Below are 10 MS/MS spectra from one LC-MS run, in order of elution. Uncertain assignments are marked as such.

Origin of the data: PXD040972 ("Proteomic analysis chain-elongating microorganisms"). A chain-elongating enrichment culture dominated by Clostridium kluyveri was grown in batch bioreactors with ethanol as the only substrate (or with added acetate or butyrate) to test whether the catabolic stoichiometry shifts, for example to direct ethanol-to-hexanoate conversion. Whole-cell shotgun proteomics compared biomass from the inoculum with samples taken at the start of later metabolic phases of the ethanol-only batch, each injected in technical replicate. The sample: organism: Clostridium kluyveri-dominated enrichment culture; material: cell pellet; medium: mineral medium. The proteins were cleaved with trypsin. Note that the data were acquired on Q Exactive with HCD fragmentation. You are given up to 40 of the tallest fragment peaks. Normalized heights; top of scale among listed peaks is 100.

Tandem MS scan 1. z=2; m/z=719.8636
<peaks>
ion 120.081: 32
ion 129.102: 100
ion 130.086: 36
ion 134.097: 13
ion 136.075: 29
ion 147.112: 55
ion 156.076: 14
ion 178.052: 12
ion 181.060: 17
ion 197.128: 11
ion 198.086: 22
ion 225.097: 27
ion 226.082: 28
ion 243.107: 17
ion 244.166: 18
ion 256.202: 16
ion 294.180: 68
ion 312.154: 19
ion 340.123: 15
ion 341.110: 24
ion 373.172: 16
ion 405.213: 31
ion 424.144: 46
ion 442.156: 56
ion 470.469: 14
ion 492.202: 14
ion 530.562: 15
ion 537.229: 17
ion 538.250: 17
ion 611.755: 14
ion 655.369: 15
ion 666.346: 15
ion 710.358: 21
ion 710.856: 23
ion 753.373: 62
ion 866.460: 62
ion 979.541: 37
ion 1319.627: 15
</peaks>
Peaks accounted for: 147.112: y1 +K, 294.180: y2 +F, 538.250: y4 +DE, 666.346: y5 +K, 753.373: y6 +S, 866.460: y7 +L, 979.541: y8 +L, 243.107: b2 +QN, 129.102: y1-H2O, 130.086: y1-NH3, 405.213: y3-H2O, 225.097: b2-H2O, 226.082: b2-NH3, 340.123: b3-H2O, 341.110: b3-NH3, 442.156: b4-NH3, 710.358: p-H2O²⁺, 710.856: p-NH3²⁺, 373.172: int. KDE, 120.081: immonium F
Top hit: QNDTLLSKDEFK selected as M+1
Estimated confidence: 99%

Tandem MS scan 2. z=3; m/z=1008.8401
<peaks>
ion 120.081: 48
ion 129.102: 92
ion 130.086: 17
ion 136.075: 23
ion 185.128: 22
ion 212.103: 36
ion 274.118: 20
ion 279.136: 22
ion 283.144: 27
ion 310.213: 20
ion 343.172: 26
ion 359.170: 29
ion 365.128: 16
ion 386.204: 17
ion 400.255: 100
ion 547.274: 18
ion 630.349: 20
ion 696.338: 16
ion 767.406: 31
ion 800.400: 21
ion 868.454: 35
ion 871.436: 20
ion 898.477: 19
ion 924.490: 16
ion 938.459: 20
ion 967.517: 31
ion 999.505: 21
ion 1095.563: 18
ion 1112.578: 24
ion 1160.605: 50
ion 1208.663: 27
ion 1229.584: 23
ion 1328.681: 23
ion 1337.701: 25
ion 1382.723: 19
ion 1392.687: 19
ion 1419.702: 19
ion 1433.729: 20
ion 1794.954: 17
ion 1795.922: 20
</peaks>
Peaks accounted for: 400.255: y4, 630.349: y6 +TE, 767.406: y7 +H, 868.454: y8 +T, 967.517: y9 +V, 1095.563: y10 +Q, 1208.663: y11 +L, 1337.701: y12 +E, 1795.922: y16, 898.477: y16²⁺, 696.338: b6, 1229.584: b11, 129.102: y1-H2O, 130.086: y1-NH3, 283.144: a2, 386.204: int. KGEA, 120.081: immonium F, 136.075: immonium Y
Top hit: FYKGEAFSVEAPN[Deamidated]FVELQVTHTEPGVK
Estimated confidence: 80%
Other possibilities: FYKGEAFSVEAPNFVELQVTHTEPGVK selected as M+1 (prob. 10%)
Deamidation and a 13C precursor both add about 1 Da.

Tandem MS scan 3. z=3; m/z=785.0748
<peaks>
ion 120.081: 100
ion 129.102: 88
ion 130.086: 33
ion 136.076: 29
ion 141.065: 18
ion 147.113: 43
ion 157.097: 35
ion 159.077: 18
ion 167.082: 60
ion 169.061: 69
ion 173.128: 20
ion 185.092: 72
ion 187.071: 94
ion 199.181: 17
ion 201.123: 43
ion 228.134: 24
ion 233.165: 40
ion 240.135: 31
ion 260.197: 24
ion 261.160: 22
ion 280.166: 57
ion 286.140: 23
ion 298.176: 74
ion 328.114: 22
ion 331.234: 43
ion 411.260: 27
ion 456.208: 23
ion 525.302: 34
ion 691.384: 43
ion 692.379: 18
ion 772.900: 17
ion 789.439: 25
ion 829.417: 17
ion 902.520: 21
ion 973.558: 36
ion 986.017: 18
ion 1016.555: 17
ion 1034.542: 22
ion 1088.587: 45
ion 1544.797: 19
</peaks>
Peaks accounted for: 147.113: y1 +K, 260.197: y2 +L, 331.234: y3 +A, 789.439: y7, 902.520: y8 +L, 973.558: y9 +A, 1088.587: y10 +N[Deamidated], 829.417: y15²⁺, 986.017: y18²⁺ +SII, 1034.542: y19²⁺ +P, 187.071: b2 +EG, 286.140: b3 +V, 129.102: y1-H2O, 130.086: y1-NH3, 169.061: b2-H2O, 159.077: a2, 280.166: int. PSI-H2O, 298.176: int. PSI, 328.114: int. PDD, 411.260: int. PSII, 456.208: int. PDDK, 525.302: int. PSIIN
Top hit: EGVPSIINPDDKN[Deamidated]ALEESIALK
Estimated confidence: 95%

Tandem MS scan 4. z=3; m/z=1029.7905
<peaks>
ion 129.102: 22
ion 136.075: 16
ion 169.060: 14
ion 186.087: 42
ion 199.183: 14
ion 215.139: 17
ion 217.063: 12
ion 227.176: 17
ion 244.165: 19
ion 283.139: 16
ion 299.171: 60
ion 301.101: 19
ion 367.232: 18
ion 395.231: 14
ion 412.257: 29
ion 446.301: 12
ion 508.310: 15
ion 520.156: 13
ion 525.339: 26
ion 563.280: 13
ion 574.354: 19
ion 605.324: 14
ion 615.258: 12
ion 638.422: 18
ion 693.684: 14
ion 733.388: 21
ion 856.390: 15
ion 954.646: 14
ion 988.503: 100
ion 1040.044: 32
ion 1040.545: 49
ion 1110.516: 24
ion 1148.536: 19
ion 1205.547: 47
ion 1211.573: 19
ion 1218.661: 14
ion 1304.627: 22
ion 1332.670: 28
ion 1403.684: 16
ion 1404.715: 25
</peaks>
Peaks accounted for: 605.324: y5, 733.388: y6 +Q, 988.503: y9 +PSA, 1148.536: y10 +C[Carbamidomethyl], 1205.547: y11 +G, 1304.627: y12 +V, 615.258: b6, 283.139: int. NPA
Top hit: M[Oxidation]NPANAQKLMN[Deamidated]FGMGC[Carbamidomethyl]VGC[Carbamidomethyl]PSAQSETLR selected as M+1
Estimated confidence: 60%
Other possibilities: M[Oxidation]NPANAQ[Deamidated]KLMNFGMGC[Carbamidomethyl]VGC[Carbamidomethyl]PSAQSETLR selected as M+1 (prob. 10%); M[Oxidation]NPANAQKLMNFGMGC[Carbamidomethyl]VGC[Carbamidomethyl]PSAQSETLR selected as M+2 (prob. 5%); something unlisted (prob. 25%)
Deamidation and a 13C precursor both add about 1 Da.

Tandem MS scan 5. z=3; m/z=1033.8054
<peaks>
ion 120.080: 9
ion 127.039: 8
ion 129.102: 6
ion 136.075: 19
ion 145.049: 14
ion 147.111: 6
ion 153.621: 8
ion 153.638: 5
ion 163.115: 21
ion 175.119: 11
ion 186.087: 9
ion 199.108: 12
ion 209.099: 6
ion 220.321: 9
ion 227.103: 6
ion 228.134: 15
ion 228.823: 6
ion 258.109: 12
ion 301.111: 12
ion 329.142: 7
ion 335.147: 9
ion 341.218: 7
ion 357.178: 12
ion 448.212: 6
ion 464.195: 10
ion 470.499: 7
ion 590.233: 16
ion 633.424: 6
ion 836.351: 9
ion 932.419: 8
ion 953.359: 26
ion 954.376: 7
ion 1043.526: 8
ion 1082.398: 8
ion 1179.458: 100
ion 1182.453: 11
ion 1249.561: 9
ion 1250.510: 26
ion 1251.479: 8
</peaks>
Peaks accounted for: 175.119: y1 +R, 335.147: y2 +C[Carbamidomethyl], 464.195: y3 +E, 953.359: y8, 1082.398: y9 +E, 1179.458: y10 +P, 590.233: y10²⁺, 1250.510: y11 +A, 186.087: int. AN, 199.108: int. PE-CO, 227.103: int. PE, 228.134: int. NL, 258.109: int. QE, 301.111: int. NEG, 341.218: int. NLL, 357.178: int. LNE, 136.075: immonium Y
Top hit: M[Oxidation]EGYGANLLNEGLIVQEAPEGSSEEEC[Carbamidomethyl]R selected as M+2
Estimated confidence: 80%
Other possibilities: something unlisted (prob. 20%)

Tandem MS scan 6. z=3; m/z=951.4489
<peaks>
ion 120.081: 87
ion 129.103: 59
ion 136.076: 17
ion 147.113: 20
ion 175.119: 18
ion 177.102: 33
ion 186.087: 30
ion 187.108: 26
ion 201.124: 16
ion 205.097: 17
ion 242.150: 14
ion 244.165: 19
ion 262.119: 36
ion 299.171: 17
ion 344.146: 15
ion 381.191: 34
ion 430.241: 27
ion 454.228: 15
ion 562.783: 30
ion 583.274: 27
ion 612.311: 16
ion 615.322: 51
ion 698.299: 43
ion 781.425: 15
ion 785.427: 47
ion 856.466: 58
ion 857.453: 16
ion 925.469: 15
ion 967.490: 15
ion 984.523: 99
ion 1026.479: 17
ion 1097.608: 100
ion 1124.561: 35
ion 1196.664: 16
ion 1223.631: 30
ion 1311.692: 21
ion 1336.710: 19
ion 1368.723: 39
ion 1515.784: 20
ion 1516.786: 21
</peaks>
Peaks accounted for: 147.113: y1 +K, 583.274: y5, 698.299: y6 +N[Deamidated], 1026.479: y9 +SQI, 205.097: b2 +GF, 262.119: b3 +G, 129.103: y1-H2O, 177.102: a2, 120.081: immonium F, 136.076: immonium Y
Top hit: GFGFITGEDGKDVFAHFSQIN[Deamidated]SEGYK selected as M+1
Estimated confidence: 45%
Other possibilities: something unlisted (prob. 55%)

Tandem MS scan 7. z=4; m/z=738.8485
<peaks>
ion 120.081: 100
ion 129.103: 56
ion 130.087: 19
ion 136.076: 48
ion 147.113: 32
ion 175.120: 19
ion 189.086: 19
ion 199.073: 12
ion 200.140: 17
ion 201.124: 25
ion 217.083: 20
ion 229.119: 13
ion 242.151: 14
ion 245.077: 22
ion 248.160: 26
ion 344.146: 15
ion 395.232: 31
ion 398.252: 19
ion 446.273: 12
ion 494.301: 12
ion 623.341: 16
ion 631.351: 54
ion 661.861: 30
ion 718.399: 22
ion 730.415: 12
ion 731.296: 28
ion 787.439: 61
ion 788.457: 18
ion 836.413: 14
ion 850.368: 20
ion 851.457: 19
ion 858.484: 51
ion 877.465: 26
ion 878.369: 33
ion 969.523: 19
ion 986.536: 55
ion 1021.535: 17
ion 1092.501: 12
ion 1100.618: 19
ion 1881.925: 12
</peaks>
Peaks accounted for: 147.113: y1 +K, 248.160: y2 +T, 395.232: y3 +F, 494.301: y4 +V, 623.341: y5 +E, 851.457: y7 +ID, 217.083: b2 +DT, 731.296: b6, 878.369: b7 +F, 129.103: y1-H2O, 130.087: y1-NH3, 199.073: b2-H2O, 189.086: a2, 850.368: a7, 344.146: int. DEV, 120.081: immonium F, 136.076: immonium Y
Top hit: DTERDNFMTAEEAKEYGLIDEVFTK selected as M+1
Estimated confidence: 90%

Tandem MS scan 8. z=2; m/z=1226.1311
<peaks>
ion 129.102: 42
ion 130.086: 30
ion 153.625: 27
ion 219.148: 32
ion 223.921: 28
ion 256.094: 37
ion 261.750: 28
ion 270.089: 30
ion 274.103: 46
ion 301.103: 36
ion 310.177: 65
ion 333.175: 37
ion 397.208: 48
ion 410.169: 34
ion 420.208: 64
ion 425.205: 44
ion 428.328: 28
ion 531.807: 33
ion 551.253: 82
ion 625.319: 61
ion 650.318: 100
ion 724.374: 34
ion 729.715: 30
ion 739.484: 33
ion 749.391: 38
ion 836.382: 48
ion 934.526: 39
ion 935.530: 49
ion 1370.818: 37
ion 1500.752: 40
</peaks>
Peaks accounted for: 310.177: y2 +YK, 425.205: y3 +D, 625.319: y5 +SI, 934.526: y8 +PLV, 724.374: b8, 129.102: y1-H2O, 130.086: y1-NH3, 650.318: b7-NH3, 397.208: int. GPLE, 935.530: y8 isotope
Top hit: AAQGPLEGILGYSEEPLVSIDYK selected as M+2
Estimated confidence: 60%
Other possibilities: something unlisted (prob. 40%)

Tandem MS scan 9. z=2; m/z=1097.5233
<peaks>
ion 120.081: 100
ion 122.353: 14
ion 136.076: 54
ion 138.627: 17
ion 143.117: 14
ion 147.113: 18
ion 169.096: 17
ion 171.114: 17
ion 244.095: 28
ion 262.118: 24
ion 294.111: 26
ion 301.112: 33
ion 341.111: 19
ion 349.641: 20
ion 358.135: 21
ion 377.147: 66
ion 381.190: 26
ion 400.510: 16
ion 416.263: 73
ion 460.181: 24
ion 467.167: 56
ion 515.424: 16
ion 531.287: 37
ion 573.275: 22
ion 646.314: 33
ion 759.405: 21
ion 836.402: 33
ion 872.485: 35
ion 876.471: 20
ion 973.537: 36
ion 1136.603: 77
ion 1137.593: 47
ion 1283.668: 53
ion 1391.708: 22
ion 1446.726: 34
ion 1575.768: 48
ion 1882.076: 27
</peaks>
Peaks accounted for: 416.263: y4, 531.287: y5 +D, 646.314: y6 +D, 759.405: y7 +I, 872.485: y8 +L, 973.537: y9 +T, 1136.603: y10 +Y, 1283.668: y11 +F, 1446.726: y12 +Y, 1575.768: y13 +E, 262.118: b2 +FN, 377.147: b3 +D, 836.402: y14-NH3²⁺, 143.117: int. GI-CO, 171.114: int. GI, 244.095: int. DAG, 358.135: int. NDAG, 120.081: immonium F, 136.076: immonium Y
Top hit: FNDAGIEYFYTLIDDAVAR selected as M+1
Estimated confidence: 99%

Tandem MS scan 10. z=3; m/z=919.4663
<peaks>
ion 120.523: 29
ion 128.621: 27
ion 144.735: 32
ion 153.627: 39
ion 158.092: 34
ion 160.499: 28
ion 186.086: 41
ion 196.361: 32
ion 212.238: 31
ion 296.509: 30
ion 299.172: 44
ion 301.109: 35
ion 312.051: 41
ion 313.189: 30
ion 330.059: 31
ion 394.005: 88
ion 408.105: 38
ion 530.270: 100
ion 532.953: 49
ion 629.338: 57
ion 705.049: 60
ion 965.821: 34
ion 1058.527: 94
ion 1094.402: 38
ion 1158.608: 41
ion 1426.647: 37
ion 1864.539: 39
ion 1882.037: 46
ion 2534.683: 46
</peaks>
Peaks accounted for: 530.270: y5, 629.338: y6 +V, 1058.527: y10, 186.086: b2 +NA, 299.172: b3 +I, 158.092: a2, 313.189: int. VNV
Top hit: NAIEAGVNVSLETGMLVNSEVVSGPNR
Estimated confidence: 60%
Other possibilities: something unlisted (prob. 40%)